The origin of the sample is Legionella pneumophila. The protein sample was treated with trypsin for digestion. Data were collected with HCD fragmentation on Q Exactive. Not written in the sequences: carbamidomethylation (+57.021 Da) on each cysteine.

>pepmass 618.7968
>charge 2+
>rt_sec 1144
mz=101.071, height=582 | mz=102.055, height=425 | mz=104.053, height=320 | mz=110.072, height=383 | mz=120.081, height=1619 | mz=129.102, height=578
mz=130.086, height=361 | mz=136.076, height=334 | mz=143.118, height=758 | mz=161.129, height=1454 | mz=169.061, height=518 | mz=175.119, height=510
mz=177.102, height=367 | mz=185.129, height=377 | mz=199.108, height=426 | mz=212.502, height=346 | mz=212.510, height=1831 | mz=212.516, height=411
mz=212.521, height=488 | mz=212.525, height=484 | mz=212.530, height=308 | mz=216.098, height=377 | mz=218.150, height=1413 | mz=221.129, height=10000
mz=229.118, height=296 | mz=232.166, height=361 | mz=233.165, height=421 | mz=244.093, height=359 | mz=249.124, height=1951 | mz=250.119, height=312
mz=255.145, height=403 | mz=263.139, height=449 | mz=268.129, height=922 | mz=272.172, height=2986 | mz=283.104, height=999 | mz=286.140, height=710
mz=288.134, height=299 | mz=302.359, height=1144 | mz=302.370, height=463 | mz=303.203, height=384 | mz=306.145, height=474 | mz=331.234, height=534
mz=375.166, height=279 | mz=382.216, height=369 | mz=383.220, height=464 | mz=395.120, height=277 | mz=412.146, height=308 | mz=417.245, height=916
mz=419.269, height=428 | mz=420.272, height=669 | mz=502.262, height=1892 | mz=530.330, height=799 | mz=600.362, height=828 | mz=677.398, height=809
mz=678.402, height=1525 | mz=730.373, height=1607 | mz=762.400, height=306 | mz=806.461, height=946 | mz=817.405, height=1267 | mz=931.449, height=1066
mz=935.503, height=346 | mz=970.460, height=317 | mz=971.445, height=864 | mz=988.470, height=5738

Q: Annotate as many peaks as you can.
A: 175.12 y1, 272.17 y2, 502.26 y4, 730.37 y6, 817.41 y7, 931.45 y8, 988.47 y9, 249.12 b2, 306.15 b3, 255.15 y2-NH3, 970.46 y9-H2O, 971.45 y9-NH3, 288.13 b3-H2O, 221.13 a2, 229.12 int(ID), 102.06 immonium E, 120.08 immonium F

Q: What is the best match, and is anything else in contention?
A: TFGNSIDTEPR
Certainty: confident, 99%

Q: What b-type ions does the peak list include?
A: b2 and b3.

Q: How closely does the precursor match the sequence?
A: Error in ppm: +0.7 (calculated m/z 618.7964).

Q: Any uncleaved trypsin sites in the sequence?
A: No, none.

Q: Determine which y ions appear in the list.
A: y1, y2, y4, y6, y7, y8 and y9.